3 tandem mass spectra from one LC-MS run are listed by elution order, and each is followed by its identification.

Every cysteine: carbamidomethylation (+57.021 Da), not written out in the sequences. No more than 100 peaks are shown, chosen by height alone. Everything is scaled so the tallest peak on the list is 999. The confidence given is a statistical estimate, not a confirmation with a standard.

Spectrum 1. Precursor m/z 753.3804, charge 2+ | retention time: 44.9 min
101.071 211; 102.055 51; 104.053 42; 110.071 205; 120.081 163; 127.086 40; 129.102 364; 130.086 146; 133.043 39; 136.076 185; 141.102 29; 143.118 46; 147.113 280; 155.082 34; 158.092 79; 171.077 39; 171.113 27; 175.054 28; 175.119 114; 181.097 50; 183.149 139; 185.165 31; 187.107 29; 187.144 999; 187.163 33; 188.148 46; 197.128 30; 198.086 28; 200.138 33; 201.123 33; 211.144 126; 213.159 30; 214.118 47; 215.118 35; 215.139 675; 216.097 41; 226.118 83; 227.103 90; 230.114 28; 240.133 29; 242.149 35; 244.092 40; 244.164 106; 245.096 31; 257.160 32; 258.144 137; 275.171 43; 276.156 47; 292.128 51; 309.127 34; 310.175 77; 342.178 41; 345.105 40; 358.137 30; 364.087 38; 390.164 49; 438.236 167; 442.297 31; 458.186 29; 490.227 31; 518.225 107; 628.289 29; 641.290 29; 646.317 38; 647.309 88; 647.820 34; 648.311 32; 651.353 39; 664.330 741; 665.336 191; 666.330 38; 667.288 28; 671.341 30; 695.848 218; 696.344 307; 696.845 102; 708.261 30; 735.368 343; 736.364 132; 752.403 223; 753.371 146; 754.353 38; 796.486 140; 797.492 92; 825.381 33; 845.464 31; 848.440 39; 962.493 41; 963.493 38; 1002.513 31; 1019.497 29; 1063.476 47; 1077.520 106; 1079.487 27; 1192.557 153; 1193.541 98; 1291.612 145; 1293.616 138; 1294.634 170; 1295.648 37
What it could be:
1. TLVDDNLAPEYQK (99%)
Monoisotopic mass: 1504.7409 Da
Taxon: Homo sapiens
Interpreted peaks: 147.113 is y1 +K, 275.171 is y2 +Q, 438.236 is y3 +Y, 664.330 is y5 +PE, 735.368 is y6 +A, 962.493 is y8 +NL, 1077.520 is y9 +D, 1192.557 is y10 +D, 1291.612 is y11 +V, 646.317 is y11²⁺, 215.139 is b2 +TL, 129.102 is y1-H2O, 130.086 is y1-NH3, 257.160 is y2-H2O, 258.144 is y2-NH3, 647.309 is y5-NH3, 197.128 is b2-H2O, 187.144 is a2, 185.165 is LV-CO internal, 213.159 is LV internal, 227.103 is PE internal, 292.128 is YQ internal, 345.105 is DDN internal, 390.164 is PEY internal, 458.186 is DDNL internal, 518.225 is PEYQ internal, 101.071 is imm(Q), 102.055 is imm(E), 136.076 is imm(Y), 188.148 is a2 M+1, 648.311 is y5-NH3 M+1, 665.336 is y5 M+1, 736.364 is y6 M+1, 963.493 is y8 M+1

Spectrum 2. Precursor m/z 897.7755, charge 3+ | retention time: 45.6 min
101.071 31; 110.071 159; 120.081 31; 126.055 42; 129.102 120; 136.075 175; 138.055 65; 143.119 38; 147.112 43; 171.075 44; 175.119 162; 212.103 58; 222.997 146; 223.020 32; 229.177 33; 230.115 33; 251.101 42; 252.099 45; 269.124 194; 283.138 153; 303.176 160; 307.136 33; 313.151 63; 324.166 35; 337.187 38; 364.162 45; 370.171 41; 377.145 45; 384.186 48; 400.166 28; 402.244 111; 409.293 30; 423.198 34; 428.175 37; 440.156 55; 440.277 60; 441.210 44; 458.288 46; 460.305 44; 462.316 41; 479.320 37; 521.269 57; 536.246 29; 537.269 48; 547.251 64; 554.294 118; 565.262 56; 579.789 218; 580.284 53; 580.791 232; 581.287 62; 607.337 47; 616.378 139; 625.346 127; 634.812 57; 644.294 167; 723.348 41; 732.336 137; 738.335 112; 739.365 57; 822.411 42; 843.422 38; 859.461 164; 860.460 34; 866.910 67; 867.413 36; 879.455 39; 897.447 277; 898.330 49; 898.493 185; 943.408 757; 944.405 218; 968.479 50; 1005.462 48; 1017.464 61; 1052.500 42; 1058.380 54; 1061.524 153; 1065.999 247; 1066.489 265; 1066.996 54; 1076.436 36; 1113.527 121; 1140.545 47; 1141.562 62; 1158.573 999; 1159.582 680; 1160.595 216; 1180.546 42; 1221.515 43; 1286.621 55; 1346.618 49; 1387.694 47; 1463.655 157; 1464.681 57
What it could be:
1. YSGSVAPANSALGQTQPSDQDTLVQR with an M+1 precursor (90%)
Monoisotopic mass: 2689.2944 Da
Taxon: Homo sapiens
Interpreted peaks: 175.119 is y1 +R, 303.176 is y2 +Q, 402.244 is y3 +V, 616.378 is y5 +TL, 859.461 is y7 +QD, 1061.524 is y9 +SD, 1158.573 is y10 +P, 579.789 is y10²⁺, 1286.621 is y11 +Q, 1387.694 is y12 +T, 843.422 is y15²⁺ +LGQ, 251.101 is b2 +YS, 565.262 is b6, 1005.462 is b11, 1141.562 is y10-NH3, 634.812 is y11-H2O²⁺, 377.145 is b4-H2O, 547.251 is b6-H2O, 644.294 is b7-H2O, 537.269 is a6, 283.138 is PAN internal, 313.151 is QPS internal, 370.171 is PANS internal, 428.175 is QPSD internal, 441.210 is PANSA internal, 554.294 is PANSAL internal, 101.071 is imm(Q), 136.075 is imm(Y), 860.460 is y7 M+1, 1159.582 is y10 M+1, 1160.595 is y10 M+2

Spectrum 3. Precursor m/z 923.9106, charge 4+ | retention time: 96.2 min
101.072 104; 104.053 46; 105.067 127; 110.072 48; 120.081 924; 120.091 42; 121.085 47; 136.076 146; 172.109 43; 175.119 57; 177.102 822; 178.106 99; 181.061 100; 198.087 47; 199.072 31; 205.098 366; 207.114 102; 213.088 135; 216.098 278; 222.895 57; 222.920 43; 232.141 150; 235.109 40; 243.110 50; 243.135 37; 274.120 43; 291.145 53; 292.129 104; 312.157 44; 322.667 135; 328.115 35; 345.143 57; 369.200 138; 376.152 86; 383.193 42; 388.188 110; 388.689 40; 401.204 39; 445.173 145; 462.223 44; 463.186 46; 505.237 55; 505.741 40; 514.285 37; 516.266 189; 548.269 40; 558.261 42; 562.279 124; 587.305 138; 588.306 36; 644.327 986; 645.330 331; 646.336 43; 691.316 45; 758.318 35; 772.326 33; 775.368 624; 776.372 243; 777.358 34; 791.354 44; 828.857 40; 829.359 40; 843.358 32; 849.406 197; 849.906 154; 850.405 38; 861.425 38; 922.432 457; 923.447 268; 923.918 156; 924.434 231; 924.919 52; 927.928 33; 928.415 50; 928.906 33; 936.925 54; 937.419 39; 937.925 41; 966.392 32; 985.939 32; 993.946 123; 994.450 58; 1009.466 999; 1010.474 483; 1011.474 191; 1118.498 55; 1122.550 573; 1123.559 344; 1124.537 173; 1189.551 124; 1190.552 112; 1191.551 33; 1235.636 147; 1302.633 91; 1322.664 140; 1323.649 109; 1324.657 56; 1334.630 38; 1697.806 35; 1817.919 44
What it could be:
1. FSQEELETCMINQAPGCPDYSILSFMGAFHGR (90%)
Monoisotopic mass: 3691.6204 Da
Taxon: Homo sapiens
Interpreted peaks: 175.119 is y1 +R, 232.141 is y2 +G, 369.200 is y3 +H, 516.266 is y4 +F, 587.305 is y5 +A, 644.327 is y6 +G, 322.667 is y6²⁺, 775.368 is y7 +M, 388.188 is y7²⁺, 1009.466 is y9 +SF, 505.237 is y9²⁺, 1122.550 is y10 +L, 1235.636 is y11 +I, 1322.664 is y12 +S, 1697.806 is y15 +PDY, 849.406 is y15²⁺, 235.109 is b2 +FS, 207.114 is a2, 923.918 is p⁴⁺, 198.087 is SQ-H2O internal, 213.088 is PD internal, 216.098 is SQ internal, 243.110 is NQ internal, 243.135 is EL internal, 345.143 is SQE internal, 376.152 is PDY internal, 463.186 is PDYS internal, 101.072 is imm(Q), 104.053 is imm(M), 110.072 is imm(H), 120.081 is imm(F), 136.076 is imm(Y), 121.085 is imm(F) M+1, 388.689 is y7²⁺ M+1, 505.741 is y9²⁺ M+1, 588.306 is y5 M+1, 645.330 is y6 M+1, 646.336 is y6 M+2, 776.372 is y7 M+1, 849.906 is y15²⁺ M+1, 850.405 is y15²⁺ M+2, 1010.474 is y9 M+1, 1011.474 is y9 M+2, 1123.559 is y10 M+1

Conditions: Taxonomy: Homo sapiens. The sample: material: liver tissue; method: LC-MS/MS, Q Exactive HF. Peptide fragmentation: HCD.